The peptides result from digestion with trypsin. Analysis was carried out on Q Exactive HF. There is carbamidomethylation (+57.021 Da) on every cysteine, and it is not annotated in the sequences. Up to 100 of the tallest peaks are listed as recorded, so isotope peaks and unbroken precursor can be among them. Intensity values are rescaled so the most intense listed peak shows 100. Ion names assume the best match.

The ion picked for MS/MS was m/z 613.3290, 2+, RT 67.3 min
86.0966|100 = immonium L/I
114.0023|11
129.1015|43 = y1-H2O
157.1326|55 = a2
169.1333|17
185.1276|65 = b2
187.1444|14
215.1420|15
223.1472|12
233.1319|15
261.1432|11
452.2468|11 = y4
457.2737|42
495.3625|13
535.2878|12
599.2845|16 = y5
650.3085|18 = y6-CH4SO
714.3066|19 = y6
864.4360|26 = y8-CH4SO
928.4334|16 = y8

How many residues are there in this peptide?
11 residues.

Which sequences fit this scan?
LALTIDM[+15.9949]GTFK
Conf.: 99%
Competing matches: nothing close